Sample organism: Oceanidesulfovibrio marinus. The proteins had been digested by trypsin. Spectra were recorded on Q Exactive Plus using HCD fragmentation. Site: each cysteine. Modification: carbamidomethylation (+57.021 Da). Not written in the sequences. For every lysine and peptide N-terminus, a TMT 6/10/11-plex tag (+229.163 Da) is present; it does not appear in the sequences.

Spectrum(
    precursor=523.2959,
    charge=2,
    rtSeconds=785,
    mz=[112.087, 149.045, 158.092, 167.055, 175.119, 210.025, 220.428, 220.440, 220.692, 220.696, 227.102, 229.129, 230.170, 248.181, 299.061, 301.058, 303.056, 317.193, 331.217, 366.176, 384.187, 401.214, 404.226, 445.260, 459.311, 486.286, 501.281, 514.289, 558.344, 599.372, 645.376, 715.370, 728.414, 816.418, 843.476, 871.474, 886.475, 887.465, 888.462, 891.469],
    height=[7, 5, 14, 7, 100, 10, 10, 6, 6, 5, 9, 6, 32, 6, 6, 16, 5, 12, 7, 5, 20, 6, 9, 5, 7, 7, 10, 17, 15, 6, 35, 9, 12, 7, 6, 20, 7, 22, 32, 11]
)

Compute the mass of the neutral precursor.
Applying (m/z − 1.00728) × 2 yields 1044.577 Da.

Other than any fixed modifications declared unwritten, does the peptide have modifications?
The answer is no.

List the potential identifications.
TGGLSPER - probable

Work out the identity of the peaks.
imm R-NH3 112.087
y1-NH3 158.092
y1 175.119
int(PE) 227.102
cleaved tag 230.170
b1 331.217
y3-NH3 384.187
y3 401.214
b3 445.260
p-H2O^2 514.289
b4 558.344
b5 645.376
y7 715.370
a7 843.476
b7 871.474

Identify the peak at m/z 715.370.
At m/z 715.370: y7, corresponding to the last 7 residues (GGLSPER), charge 1+.

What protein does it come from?
histidine kinase (DQK91_00690, A0A6P1ZL03), residues 236 to 243.

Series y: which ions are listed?
y1, y3 and y7.

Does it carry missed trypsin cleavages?
There are none.